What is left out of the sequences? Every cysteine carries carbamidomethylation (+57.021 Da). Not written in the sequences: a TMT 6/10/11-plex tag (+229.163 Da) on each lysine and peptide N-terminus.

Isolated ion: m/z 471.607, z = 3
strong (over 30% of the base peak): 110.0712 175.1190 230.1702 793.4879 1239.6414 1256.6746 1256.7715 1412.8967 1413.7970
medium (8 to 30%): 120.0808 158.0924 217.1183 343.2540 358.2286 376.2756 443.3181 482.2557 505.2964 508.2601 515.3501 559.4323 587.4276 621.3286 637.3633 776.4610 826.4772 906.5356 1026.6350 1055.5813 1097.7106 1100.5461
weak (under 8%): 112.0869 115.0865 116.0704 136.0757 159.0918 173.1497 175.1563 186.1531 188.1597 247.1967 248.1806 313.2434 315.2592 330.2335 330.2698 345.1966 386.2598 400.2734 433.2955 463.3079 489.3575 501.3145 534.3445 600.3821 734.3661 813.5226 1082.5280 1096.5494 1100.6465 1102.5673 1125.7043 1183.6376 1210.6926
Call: QFDNFKR
Match confidence: 98%
Other candidates: n/a
Molecular formula: C59[13C]8H103N15[15N]2O16
Cleavages seen: 5 of 6
Precursor neutral mass: 1411.799 Da
Order not fixed by the main ion series: F5-K6
Annotated peaks:
| m/z | ion |
|---|---|
| 230.1702 | whole tag |
| 175.1190 | y1+ |
| 793.4879 | y4+ |
| 358.2286 | b1+ |
| 120.0808 | imm(F) |
| 515.3501 | y2-NH3+ |
| 158.0924 | y1-NH3+ |
| 505.2964 | b2+ |
| 776.4610 | y4-NH3+ |
| 1055.5813 | y6+ |
| 112.0869 | imm(R-NH3) |
| 734.3661 | b4+ |
| 330.2335 | a1+ |

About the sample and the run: Sample from Homo sapiens. Recorded for this sample: material: esophageal biopsy; multiplexed: Barrett's esophagus, paired adjacent normal and non-Barrett's control biopsies. Digestion enzyme: trypsin. MS used: Q Exactive HF-X. Fragments with a clear isotope pattern were recalculated as singly charged ions.